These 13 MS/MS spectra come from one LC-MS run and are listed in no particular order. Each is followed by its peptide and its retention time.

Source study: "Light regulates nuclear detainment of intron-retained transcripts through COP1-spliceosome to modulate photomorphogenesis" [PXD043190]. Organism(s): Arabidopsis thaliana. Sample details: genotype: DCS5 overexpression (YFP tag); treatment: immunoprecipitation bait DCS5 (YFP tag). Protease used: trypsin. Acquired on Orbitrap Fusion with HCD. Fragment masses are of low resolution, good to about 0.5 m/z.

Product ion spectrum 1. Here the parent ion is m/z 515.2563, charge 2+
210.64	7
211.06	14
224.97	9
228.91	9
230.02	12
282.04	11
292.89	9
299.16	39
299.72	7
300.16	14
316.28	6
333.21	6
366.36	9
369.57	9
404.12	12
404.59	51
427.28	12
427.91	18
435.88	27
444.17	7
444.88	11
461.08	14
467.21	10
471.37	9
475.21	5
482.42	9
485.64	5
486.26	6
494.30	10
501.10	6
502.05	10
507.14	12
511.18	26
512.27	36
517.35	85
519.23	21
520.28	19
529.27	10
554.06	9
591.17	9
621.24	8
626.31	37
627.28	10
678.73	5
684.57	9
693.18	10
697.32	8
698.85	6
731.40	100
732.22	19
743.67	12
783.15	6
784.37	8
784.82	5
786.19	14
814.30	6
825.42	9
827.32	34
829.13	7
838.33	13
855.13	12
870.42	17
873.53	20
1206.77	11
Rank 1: AARPDDASAR
Certainty: 0.99
Fragment matches: 333.21 (y3), 404.12 (y4), 519.23 (y5), 731.40 (y7), 366.36 (y7^2+), 444.17 (y8^2+), 299.16 (b3), 511.18 (b5), 626.31 (b6), 697.32 (b7), 784.37 (b8), 316.28 (y3-NH3), 501.10 (y5-H2O), 870.42 (y8-NH3), 282.04 (b3-NH3), 494.30 (b5-NH3), 838.33 (b9-NH3), 627.28 (b6 13C), 732.22 (y7 13C)
tR = 15.7 min

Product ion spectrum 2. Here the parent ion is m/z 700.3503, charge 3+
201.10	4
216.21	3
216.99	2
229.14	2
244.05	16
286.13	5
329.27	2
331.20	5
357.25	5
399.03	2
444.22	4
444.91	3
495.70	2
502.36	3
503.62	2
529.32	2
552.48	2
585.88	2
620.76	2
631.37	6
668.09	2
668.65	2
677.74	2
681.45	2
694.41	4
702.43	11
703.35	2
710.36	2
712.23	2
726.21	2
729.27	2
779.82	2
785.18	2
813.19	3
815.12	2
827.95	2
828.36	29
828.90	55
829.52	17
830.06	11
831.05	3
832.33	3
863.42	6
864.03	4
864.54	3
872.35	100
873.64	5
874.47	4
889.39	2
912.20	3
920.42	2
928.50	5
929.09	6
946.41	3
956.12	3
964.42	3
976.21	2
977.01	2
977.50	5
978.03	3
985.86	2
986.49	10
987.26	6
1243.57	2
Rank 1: GADLSPLRNNDDEAETLLR
Certainty: 0.99
Fragment matches: 201.10 (y3^2+), 502.36 (y4), 631.37 (y5), 702.43 (y6), 946.41 (y8), 779.82 (y13^2+), 828.90 (y14^2+), 872.35 (y15^2+), 986.49 (y17^2+), 244.05 (b3), 357.25 (b4), 444.22 (b5), 703.35 (y6 13C)
tR = 54.9 min

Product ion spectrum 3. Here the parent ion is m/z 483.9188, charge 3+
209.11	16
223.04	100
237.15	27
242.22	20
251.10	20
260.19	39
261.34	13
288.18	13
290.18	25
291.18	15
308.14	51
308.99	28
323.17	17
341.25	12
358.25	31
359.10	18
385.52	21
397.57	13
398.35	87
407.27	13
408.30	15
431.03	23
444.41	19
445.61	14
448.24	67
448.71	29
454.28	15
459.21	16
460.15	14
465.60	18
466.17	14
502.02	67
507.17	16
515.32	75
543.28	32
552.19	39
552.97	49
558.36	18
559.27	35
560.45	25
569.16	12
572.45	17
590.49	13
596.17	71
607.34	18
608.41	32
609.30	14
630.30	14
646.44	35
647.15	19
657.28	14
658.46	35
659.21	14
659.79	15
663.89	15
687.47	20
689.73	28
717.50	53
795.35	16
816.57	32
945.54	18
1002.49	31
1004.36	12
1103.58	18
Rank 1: ASTSTGEEDKAIIK
Certainty: 0.99
Fragment matches: 444.41 (y4), 572.45 (y5), 687.47 (y6), 816.57 (y7), 945.54 (y8), 1002.49 (y9), 502.02 (y9^2+), 1103.58 (y10), 552.19 (y10^2+), 646.44 (y12^2+), 448.24 (b5), 242.22 (y2-H2O or b3-H2O), 260.19 (y2 or b3), 596.17 (y11^2+ or b12^2+)
tR = 26.7 min

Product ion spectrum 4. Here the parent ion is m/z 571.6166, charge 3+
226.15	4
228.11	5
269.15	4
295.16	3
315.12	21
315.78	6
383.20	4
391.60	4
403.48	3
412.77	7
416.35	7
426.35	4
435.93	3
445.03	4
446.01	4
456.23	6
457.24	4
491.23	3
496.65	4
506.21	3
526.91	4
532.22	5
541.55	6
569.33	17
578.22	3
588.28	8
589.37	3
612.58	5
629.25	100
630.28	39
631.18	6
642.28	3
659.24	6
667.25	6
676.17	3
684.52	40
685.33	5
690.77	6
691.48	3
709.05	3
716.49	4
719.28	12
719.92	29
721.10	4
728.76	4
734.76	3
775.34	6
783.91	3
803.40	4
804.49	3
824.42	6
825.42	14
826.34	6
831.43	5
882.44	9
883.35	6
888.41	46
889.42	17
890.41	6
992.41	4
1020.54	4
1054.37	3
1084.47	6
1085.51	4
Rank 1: RAEVIDM[Oxidation]GPVPGNEGR
Certainty: 0.99
Fragment matches: 532.22 (y5), 629.25 (y6), 315.12 (y6^2+), 825.42 (y8), 882.44 (y9), 228.11 (b2), 456.23 (b4), 569.33 (b5), 684.52 (b6), 831.43 (b7), 888.41 (b8), 1084.47 (b10), 630.28 (y6 13C), 685.33 (b6 13C), 826.34 (y8 13C), 883.35 (y9 13C), 889.42 (b8 13C), 1085.51 (b10 13C)
tR = 33.8 min

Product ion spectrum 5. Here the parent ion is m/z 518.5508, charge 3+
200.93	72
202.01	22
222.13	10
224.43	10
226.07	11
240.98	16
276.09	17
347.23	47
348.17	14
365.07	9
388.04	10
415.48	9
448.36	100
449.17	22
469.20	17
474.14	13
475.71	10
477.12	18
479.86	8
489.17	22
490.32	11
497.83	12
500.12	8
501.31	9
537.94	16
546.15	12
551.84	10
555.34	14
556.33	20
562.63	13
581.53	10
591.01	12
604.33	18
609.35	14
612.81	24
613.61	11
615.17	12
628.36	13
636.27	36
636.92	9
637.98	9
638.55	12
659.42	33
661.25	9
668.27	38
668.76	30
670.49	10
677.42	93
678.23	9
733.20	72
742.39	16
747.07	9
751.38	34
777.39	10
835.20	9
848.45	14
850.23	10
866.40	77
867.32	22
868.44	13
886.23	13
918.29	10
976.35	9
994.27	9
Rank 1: AEEDDKDDGMTATR
Certainty: 0.99
Fragment matches: 276.09 (y2), 347.23 (y3), 448.36 (y4), 636.27 (y6), 751.38 (y7), 866.40 (y8), 497.83 (y9^2+), 555.34 (y10^2+), 612.81 (y11^2+), 677.42 (y12^2+), 200.93 (b2), 918.29 (b8), 449.17 (y4 13C), 867.32 (y8 13C)
tR = 21.5 min

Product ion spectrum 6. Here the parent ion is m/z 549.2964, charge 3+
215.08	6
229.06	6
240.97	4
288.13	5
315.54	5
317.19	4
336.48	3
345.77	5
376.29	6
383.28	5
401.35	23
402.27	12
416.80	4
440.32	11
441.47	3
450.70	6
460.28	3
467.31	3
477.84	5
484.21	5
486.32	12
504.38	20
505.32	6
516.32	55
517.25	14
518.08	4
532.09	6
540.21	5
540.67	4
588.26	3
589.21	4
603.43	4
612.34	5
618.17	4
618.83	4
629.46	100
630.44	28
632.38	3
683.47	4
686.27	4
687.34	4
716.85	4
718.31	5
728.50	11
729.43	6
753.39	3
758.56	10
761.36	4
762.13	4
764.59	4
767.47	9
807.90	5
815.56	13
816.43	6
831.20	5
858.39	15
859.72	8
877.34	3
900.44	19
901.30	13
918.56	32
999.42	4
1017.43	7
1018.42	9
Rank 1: LTDKGNSDSVLDLLR
Certainty: 0.99
Fragment matches: 288.13 (y2), 401.35 (y3), 516.32 (y4), 629.46 (y5), 728.50 (y6), 815.56 (y7), 215.08 (b2), 918.56 (b9), 440.32 (b4-H2O), 900.44 (b9-H2O), 441.47 (b4-H2O 13C), 517.25 (y4 13C), 630.44 (y5 13C), 729.43 (y6 13C), 816.43 (y7 13C), 901.30 (b9-H2O 13C)
tR = 60.6 min

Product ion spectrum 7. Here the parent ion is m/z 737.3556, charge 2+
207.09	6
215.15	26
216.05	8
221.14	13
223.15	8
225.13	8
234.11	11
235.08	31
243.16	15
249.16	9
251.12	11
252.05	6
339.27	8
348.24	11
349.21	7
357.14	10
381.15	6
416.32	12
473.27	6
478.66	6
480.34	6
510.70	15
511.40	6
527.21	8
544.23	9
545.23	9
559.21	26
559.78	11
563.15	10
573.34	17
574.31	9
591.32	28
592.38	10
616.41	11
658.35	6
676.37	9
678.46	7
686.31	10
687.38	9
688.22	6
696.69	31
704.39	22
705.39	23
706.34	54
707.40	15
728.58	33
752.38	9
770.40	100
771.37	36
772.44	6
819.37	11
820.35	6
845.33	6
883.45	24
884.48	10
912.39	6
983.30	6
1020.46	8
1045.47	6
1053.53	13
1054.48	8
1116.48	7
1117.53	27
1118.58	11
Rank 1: EINPHIPEYM[Oxidation]SK
Certainty: 0.99
Fragment matches: 234.11 (y2), 381.15 (y3), 544.23 (y4), 770.40 (y6), 883.45 (y7), 1020.46 (y8), 510.70 (y8^2+), 1117.53 (y9), 559.21 (y9^2+), 616.41 (y10^2+), 243.16 (b2), 357.14 (b3), 591.32 (b5), 704.39 (b6), 527.21 (y4-NH3), 752.38 (y6-H2O), 225.13 (b2-H2O), 339.27 (b3-H2O), 573.34 (b5-H2O), 686.31 (b6-H2O), 912.39 (b8-H2O), 215.15 (a2), 676.37 (a6), 728.58 (p-H2O^2+), 592.38 (b5 13C), 771.37 (y6 13C), 884.48 (y7 13C), 1118.58 (y9 13C)
tR = 39.3 min

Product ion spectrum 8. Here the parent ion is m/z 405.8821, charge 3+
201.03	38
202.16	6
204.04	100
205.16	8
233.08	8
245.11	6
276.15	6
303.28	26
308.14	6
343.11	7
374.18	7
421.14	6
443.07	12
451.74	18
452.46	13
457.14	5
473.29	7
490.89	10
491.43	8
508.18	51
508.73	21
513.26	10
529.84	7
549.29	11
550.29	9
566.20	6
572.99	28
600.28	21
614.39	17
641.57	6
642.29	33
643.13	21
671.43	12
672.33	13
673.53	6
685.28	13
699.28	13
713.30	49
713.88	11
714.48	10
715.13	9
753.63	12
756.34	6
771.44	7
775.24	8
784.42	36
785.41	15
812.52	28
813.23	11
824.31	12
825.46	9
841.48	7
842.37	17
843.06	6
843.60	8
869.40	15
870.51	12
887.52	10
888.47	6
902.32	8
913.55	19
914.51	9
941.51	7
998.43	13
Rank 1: AELQRDEAVGK
Certainty: 0.99
Fragment matches: 204.04 (y2), 303.28 (y3), 374.18 (y4), 902.32 (y8), 451.74 (y8^2+), 508.18 (y9^2+), 572.99 (y10^2+), 201.03 (b2), 713.30 (b6), 842.37 (b7), 457.14 (b8^2+), 600.28 (y6-H2O), 756.34 (y7-H2O), 824.31 (b7-H2O)
tR = 22.3 min

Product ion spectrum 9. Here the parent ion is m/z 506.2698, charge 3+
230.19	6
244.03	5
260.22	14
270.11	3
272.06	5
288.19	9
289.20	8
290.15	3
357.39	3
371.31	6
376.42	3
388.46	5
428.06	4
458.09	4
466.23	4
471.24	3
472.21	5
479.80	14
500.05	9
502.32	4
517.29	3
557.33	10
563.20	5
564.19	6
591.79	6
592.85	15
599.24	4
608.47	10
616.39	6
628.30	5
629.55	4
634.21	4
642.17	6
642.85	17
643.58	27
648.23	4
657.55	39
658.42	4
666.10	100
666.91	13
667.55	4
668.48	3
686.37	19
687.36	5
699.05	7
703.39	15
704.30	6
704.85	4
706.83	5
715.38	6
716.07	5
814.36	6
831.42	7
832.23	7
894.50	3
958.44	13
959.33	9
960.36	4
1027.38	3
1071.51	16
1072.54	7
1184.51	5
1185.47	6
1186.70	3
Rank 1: SVDRVEQSNELLK
Certainty: 0.99
Fragment matches: 260.22 (y2), 502.32 (y4), 616.39 (y5), 703.39 (y6), 831.42 (y7), 608.47 (y10^2+), 666.10 (y11^2+), 715.38 (y12^2+), 557.33 (b5), 686.37 (b6), 687.36 (b6 13C), 704.30 (y6 13C)
tR = 35.3 min

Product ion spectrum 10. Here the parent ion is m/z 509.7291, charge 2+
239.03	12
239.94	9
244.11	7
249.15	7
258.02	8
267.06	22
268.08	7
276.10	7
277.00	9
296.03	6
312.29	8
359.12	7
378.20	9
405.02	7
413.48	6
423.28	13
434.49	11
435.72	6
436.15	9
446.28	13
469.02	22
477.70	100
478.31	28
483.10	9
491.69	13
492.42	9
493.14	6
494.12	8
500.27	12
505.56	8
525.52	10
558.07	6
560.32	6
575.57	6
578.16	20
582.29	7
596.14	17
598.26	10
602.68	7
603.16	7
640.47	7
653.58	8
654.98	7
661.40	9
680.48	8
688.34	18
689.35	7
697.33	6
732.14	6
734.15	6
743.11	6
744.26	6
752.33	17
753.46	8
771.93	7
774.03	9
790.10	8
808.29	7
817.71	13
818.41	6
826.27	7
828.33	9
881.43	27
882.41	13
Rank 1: HEESIM[Oxidation]EK
Certainty: 0.99
Fragment matches: 276.10 (y2), 423.28 (y3), 312.29 (y5^2+), 752.33 (y6), 881.43 (y7), 267.06 (b2), 483.10 (b4), 596.14 (b5), 258.02 (y2-H2O), 249.15 (b2-H2O), 378.20 (b3-H2O), 578.16 (b5-H2O), 239.03 (a2), 753.46 (y6 13C), 882.41 (y7 13C)
tR = 16.5 min

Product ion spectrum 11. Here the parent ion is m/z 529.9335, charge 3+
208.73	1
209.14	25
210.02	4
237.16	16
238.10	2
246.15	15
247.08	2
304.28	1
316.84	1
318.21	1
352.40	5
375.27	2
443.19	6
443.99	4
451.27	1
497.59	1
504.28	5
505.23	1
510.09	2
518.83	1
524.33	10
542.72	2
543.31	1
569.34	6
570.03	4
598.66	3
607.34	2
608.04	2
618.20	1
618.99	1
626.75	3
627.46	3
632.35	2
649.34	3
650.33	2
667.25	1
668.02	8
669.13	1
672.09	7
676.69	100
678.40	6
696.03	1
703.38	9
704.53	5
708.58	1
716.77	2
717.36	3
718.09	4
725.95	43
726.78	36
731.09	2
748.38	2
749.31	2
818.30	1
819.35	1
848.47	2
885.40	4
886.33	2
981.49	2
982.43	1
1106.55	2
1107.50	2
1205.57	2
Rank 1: HVVDRYDAKEEAR
Certainty: 0.99
Fragment matches: 246.15 (y2), 375.27 (y3), 504.28 (y4), 703.38 (y6), 352.40 (y6^2+), 981.49 (y8), 569.34 (y9^2+), 626.75 (y10^2+), 676.69 (y11^2+), 725.95 (y12^2+), 237.16 (b2), 885.40 (b7), 443.19 (b7^2+), 672.09 (b11^2+), 668.02 (y11-NH3^2+), 209.14 (a2), 524.33 (p-H2O^3+), 505.23 (y4 13C), 704.53 (y6 13C), 886.33 (b7 13C), 982.43 (y8 13C)
tR = 20.2 min

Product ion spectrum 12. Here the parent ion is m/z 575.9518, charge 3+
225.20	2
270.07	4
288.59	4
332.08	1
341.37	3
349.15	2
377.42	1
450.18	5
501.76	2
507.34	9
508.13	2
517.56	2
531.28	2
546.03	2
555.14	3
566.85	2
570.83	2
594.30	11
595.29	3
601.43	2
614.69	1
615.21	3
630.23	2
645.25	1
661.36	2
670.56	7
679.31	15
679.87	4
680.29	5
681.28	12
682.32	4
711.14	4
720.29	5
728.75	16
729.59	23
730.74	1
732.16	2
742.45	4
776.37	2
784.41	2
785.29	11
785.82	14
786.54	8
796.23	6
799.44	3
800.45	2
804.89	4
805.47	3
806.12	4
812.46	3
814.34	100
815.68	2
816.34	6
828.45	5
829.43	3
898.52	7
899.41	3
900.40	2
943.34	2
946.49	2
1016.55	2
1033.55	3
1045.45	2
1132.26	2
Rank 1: VGLVEREDFSSGTSSR
Certainty: 0.99
Fragment matches: 450.18 (y4), 507.34 (y5), 594.30 (y6), 681.28 (y7), 828.45 (y8), 679.31 (y12^2+), 728.75 (y13^2+), 785.82 (y14^2+), 814.34 (y15^2+), 270.07 (b3), 898.52 (b8), 1045.45 (b9), 595.29 (y6 13C), 682.32 (y7 13C), 829.43 (y8 13C), 899.41 (b8 13C)
tR = 37.5 min

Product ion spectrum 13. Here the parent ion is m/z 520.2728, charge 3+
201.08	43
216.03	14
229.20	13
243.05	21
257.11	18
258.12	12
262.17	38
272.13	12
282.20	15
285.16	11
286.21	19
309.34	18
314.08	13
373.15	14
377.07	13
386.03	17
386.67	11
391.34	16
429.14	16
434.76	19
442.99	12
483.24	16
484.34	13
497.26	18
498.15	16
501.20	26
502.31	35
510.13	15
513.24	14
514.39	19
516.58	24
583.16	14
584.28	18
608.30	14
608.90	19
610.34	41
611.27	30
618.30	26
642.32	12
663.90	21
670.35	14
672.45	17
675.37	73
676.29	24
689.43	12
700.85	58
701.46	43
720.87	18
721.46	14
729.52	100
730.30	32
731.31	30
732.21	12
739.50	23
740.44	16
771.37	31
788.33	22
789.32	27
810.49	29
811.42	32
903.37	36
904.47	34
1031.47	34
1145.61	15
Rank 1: TGGQALKDLGVQEDK
Certainty: 0.99
Fragment matches: 262.17 (y2), 618.30 (y5), 675.37 (y6), 788.33 (y7), 903.37 (y8), 1031.47 (y9), 516.58 (y9^2+), 608.30 (y11^2+), 672.45 (y12^2+), 700.85 (y13^2+), 729.52 (y14^2+), 216.03 (b3), 771.37 (b8), 373.15 (y3-H2O), 501.20 (y4-H2O), 514.39 (p-H2O^3+), 676.29 (y6 13C)
tR = 36.2 min